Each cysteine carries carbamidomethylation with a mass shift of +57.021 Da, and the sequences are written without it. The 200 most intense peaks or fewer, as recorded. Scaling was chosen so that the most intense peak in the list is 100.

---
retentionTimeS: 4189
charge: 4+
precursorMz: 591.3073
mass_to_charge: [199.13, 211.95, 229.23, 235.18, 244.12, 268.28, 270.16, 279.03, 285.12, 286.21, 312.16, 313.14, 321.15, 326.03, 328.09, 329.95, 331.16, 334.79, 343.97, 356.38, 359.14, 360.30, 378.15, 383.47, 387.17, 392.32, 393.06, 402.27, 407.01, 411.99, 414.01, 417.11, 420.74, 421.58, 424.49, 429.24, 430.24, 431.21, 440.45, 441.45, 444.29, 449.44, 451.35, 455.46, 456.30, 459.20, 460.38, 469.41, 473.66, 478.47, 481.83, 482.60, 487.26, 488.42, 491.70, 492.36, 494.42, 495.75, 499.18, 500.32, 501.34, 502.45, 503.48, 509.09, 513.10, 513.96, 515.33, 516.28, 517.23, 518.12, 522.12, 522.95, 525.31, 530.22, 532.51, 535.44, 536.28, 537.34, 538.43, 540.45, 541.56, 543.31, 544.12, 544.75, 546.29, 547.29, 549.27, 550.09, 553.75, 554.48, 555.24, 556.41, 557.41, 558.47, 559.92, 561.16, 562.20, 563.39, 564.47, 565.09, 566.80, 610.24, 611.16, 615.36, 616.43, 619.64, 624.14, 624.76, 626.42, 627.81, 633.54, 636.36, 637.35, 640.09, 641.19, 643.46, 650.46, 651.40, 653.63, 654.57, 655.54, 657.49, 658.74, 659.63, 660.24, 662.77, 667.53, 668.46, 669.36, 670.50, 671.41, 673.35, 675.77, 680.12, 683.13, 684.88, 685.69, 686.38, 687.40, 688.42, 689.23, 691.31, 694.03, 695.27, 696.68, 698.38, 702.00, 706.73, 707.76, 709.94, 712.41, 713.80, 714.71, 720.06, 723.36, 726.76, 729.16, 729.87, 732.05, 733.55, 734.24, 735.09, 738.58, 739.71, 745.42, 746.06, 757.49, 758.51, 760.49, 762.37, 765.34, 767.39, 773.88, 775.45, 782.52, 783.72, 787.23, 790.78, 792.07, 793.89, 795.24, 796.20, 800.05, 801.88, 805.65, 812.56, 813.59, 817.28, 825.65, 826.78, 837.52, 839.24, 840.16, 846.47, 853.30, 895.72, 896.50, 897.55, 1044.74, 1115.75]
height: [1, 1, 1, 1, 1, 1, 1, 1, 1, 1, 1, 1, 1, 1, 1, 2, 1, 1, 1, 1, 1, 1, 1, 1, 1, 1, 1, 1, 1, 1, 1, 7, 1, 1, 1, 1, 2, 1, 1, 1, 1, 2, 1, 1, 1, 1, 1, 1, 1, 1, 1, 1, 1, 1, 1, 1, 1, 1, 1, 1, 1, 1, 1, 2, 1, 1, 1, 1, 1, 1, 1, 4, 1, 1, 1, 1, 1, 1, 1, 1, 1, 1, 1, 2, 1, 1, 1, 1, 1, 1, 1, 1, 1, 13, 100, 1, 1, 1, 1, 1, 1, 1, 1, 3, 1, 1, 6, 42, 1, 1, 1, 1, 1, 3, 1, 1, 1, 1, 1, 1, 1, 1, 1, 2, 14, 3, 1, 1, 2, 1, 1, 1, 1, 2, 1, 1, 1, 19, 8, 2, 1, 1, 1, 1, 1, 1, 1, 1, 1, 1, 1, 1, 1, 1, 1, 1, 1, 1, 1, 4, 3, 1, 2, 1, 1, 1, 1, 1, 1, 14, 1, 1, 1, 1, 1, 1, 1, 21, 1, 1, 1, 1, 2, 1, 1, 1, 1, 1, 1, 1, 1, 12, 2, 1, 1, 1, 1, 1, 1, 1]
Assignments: b11++ 522.95, b12++ 558.47, y17+++ 559.92, b6 615.36, b6 13C 616.43, y12++ 624.76, y13++ 660.24, b7 686.38, b7 13C 687.40, y14++ 733.55, y15++ 762.37, y16++ 790.78, y17++ 839.24
Interpretation: KKDDGAAPGGFAPSFRGGFGRPVA
Chance of being right: 90%
PTMs: none
Chemical formula: C106H160N32O30
Explained intensity: 65%
Cleavages seen: 7 of 23
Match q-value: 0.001
Protein's organism: Schizosaccharomyces pombe
Cleavage: one end was not made by the enzyme
Order taken from the database: K1-A6, P13-A24

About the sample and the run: Taxonomy: Schizosaccharomyces pombe OY26. Conditions of this sample: strain: oy26; material: whole cell lysate; extract: in-gel digest with GluC. The peptides come from proteins digested with Glu-C. Recorded with CID fragmentation (instrument: LTQ Orbitrap Elite). The fragment scans are low resolution (about ±0.5 m/z).